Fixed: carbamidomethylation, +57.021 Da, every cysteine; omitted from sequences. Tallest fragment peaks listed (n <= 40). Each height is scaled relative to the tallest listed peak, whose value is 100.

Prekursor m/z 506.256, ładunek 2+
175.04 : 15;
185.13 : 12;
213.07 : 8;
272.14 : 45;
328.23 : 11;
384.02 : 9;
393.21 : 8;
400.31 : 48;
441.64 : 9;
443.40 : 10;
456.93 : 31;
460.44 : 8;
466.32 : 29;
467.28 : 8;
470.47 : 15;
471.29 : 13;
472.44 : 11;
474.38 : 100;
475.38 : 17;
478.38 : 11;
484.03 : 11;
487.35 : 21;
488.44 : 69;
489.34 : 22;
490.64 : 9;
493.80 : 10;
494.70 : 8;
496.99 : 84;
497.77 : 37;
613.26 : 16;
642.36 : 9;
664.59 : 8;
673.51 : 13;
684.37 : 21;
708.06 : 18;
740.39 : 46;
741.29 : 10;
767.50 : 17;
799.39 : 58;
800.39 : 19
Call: VLDAM(ox)GHPR
P(correct): 99%
Could also be: n/a
Formula: C42H70N14O13S
Bonds covered: 7 of 8
Precursor neutral mass: 1010.497 Da
Specificity: one end was not made by the enzyme
Identified fragments:
175.04 : 15 y1+;
185.13 : 12 a2+;
213.07 : 8 b2+;
272.14 : 45 y2+;
328.23 : 11 b3+;
384.02 : 9 n/a;
393.21 : 8 n/a;
400.31 : 48 y7++;
441.64 : 9 n/a;
443.40 : 10 n/a;
456.93 : 31 y8++;
460.44 : 8 n/a;
466.32 : 29 y4+;
467.28 : 8 y4+ iso1;
470.47 : 15 n/a;
471.29 : 13 n/a;
472.44 : 11 n/a;
474.38 : 100 n/a;
475.38 : 17 n/a;
478.38 : 11 n/a;
484.03 : 11 n/a;
487.35 : 21 n/a;
488.44 : 69 n/a;
489.34 : 22 n/a;
490.64 : 9 n/a;
493.80 : 10 n/a;
494.70 : 8 n/a;
496.99 : 84 parent-H2O++;
497.77 : 37 n/a;
613.26 : 16 y5+;
642.36 : 9 n/a;
664.59 : 8 n/a;
673.51 : 13 n/a;
684.37 : 21 y6+;
708.06 : 18 n/a;
740.39 : 46 b7+;
741.29 : 10 b7+ iso1;
767.50 : 17 n/a;
799.39 : 58 y7+;
800.39 : 19 y7+ iso1

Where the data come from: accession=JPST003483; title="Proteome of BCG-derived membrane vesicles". Sample organism: Mycobacterium tuberculosis variant bovis BCG. Conditions of this sample: strain: BCG; material: membrane vesicles; extract: SDS-PAGE in-gel tryptic digest. Protease for the digest: trypsin. Instrument | LTQ Orbitrap Velos Pro. MS2 resolution: low (0.5 m/z tolerance).